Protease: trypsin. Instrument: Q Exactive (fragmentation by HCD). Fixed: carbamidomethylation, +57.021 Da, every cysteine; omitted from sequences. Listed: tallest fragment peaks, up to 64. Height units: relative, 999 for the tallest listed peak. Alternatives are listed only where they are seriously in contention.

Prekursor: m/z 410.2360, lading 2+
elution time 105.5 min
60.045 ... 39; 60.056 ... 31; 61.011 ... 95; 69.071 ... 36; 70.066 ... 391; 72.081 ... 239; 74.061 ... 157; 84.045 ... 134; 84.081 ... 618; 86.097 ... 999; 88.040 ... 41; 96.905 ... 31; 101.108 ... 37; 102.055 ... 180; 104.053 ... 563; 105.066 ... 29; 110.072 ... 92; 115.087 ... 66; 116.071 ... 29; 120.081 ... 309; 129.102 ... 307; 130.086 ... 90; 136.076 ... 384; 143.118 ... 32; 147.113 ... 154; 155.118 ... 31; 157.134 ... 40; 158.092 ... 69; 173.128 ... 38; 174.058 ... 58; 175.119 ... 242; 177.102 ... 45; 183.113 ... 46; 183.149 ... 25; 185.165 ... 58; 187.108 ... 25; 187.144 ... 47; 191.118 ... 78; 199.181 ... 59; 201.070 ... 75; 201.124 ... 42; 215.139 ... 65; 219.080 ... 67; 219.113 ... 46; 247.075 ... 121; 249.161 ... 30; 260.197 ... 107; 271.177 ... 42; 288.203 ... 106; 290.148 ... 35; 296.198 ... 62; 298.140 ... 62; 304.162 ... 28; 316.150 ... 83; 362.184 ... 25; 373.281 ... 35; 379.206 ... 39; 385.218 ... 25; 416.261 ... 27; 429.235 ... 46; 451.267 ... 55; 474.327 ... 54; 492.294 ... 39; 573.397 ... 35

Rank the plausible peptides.
MDVTLIK
Probability: 0.99
Could also be: none close

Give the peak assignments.
86.097: imm(L/I)
84.081: imm(K-17)
104.053: imm(M)
129.102: y1-18
72.081: imm(V)
74.061: imm(T)
147.113: y1
247.075: b2
260.197: y2
130.086: y1-17
316.150: DVT internal
219.080: a2
298.140: DVT-18 internal
474.327: y4
429.235: DVTL internal
88.040: imm(D)
101.108: imm(K)
373.281: y3
573.397: y5